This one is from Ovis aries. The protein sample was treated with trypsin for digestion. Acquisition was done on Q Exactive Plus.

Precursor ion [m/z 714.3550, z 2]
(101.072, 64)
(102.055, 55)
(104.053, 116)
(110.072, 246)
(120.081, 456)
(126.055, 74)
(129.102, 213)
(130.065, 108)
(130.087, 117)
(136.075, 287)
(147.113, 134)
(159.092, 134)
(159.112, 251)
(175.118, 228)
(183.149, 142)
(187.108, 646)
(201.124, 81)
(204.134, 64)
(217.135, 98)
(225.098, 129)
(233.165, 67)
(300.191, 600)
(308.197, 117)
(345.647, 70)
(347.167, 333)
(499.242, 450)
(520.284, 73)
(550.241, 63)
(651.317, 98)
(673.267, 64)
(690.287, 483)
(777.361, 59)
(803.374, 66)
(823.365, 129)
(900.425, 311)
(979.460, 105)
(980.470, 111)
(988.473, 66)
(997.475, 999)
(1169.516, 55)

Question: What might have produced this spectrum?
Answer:
1) SVLMPPIPMDGDR, high, 99%

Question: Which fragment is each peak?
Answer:
ion	m/z
immonium M	104.05
a2	159.11
y1	175.12
b2	187.11
b3	300.19
int PPI	308.20
y6^2+	345.65
y3	347.17
y9^2+	499.24
int PPIPMD	651.32
y6-NH3	673.27
y6	690.29
y7	803.37
y8	900.43
y9-H2O	979.46
y9-H2O iso1	980.47
y9	997.48

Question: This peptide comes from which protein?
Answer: Serine/threonine-protein phosphatase with EF-hands (PPEF1, A0A6P3THC6), residues 316 to 328; the same sequence is also encoded elsewhere (other genes: 1).

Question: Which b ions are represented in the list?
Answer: b2 and b3.

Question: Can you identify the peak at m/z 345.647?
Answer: The signal at m/z 345.647 is annotated y6^2+: the last 6 residues (PMDGDR), charge 2+.